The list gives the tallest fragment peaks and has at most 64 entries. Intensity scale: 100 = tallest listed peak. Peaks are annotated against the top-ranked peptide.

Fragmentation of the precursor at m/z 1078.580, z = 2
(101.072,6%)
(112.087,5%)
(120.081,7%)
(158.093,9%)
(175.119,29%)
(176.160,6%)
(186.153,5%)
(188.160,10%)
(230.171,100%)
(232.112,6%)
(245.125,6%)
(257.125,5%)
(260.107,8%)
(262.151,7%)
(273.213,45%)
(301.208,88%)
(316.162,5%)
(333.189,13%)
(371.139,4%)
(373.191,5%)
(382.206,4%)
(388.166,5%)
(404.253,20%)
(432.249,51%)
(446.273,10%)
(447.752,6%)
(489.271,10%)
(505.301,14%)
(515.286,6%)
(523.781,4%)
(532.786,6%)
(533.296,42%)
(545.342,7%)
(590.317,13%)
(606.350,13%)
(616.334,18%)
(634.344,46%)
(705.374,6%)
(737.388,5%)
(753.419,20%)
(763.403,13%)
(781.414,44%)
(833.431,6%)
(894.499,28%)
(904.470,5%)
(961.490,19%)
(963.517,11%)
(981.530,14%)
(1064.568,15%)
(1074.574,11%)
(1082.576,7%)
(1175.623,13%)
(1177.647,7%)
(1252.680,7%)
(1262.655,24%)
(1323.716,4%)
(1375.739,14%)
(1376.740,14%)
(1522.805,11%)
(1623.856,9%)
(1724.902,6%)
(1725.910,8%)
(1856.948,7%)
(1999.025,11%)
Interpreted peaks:
* 101.072 = imm Q
* 112.087 = imm R-NH3
* 120.081 = imm F
* 158.093 = y1-NH3
* 175.119 = y1
* 230.171 = whole tag
* 232.112 = int(C(cam)V-CO)
* 245.125 = y2-NH3
* 257.125 = int(GAQ)
* 260.107 = int(C(cam)V)
* 262.151 = y2
* 273.213 = a1
* 301.208 = b1
* 316.162 = y3-NH3
* 333.189 = y3
* 373.191 = int(C(cam)VI)
* 388.166 = int(QC(cam)V)
* 404.253 = a2
* 432.249 = b2
* 446.273 = y4
* 505.301 = a3
* 515.286 = b3-H2O
* 533.296 = b3
* 545.342 = y5
* 606.350 = a4
* 616.334 = b4-H2O
* 634.344 = b4
* 705.374 = y6
* 753.419 = a5
* 763.403 = b5-H2O
* 781.414 = b5
* 833.431 = y7
* 894.499 = b6
* 904.470 = y8
* 961.490 = y9
* 963.517 = b7-H2O
* 981.530 = b7
* 1064.568 = b8-H2O
* 1074.574 = y10
* 1082.576 = b8
* 1175.623 = y11
* 1177.647 = b9-H2O
* 1252.680 = b10
* 1262.655 = y12
* 1323.716 = b11
* 1375.739 = y13
* 1376.740 = y13 isotope
* 1522.805 = y14
* 1623.856 = y15
* 1724.902 = y16
* 1725.910 = y16 isotope
Ranking: {"(tmt)-AMTTFLSTLGAQC(cam)VIASR": "almost certain, 99%"}
Molecular formula: C90[13C]4H159N24[15N]O28S2
Calculated monoisotopic mass: 2155.1332 Da
Intensity explained: 91%
Bonds covered: 17 of 17
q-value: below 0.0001
Source protein: 2,4-dienoyl-CoA reductase [(3E)-enoyl-CoA-producing], mitochondrial (Decr1, Q9CQ62)
Protein's organism: Mus musculus
Precursor neutral mass: 2155.145 Da
Order not shown by the fragments: none

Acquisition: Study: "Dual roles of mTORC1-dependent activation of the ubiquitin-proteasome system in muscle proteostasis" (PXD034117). Sample origin: Mus musculus. Sample conditions: material: skeletal muscle. Digestion: trypsin. The mass spectrometer was Q Exactive HF.